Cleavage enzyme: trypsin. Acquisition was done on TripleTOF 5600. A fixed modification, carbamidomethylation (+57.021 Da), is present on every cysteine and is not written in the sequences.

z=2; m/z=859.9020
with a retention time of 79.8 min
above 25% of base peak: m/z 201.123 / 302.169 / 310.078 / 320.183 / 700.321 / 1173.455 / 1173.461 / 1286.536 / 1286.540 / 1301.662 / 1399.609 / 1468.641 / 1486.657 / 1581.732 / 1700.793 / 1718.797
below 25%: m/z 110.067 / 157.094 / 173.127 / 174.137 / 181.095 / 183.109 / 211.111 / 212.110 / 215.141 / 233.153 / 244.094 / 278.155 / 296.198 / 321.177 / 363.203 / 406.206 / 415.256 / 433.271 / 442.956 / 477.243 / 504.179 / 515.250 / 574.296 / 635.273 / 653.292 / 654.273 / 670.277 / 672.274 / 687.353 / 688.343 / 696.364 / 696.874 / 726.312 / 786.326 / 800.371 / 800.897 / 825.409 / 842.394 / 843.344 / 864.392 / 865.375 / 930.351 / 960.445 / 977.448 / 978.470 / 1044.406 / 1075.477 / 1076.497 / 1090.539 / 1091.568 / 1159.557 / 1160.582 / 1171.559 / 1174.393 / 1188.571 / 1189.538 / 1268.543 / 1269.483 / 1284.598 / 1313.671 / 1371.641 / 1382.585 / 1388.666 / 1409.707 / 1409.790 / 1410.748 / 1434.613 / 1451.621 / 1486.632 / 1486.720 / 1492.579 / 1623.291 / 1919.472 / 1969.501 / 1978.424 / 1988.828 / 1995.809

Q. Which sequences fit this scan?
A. AGT[Phospho]PPPANGSNELISLT
Confidence: firm
Could also be: nothing close

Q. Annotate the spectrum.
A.
  1468.641 b15-H2O
  1718.797 p
  1399.609 b14
  1581.732 b16-H2O
  1286.540 b13
  320.183 y3
  1301.662 b14-H3PO4
  310.078 b3
  302.169 y3-H2O
  1486.657 b15
  1173.455 b12
  201.123 internal-IS
  1188.571 b13-H3PO4
  1075.477 b12-H3PO4
  233.153 y2
  672.274 b7
  173.127 internal-IS-CO
  477.243 internal-PPPAN
  1044.406 b11
  786.326 b8
  574.296 b7-H3PO4
  433.271 y4
  688.343 b8-H3PO4
  1409.707 y14
  504.179 b5
  1382.585 b14-NH3
  406.206 b5-H3PO4
  363.203 internal-PPPA
  415.256 y4-H2O
  843.344 b9
  215.141 y2-H2O
  1388.666 b15-H3PO4
  654.273 b7-H2O
  244.094 internal-NE
  1268.543 b13-H2O

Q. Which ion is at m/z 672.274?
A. The ion b7 accounts for m/z 672.274: the first 7 residues (AGTPPPA), charge 1+.

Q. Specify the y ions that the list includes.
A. y2, y3, y4 and y14.

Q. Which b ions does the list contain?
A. b3, b5, b7, b8, b9, b11, b12, b13, b14 and b15.

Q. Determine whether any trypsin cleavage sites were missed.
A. No.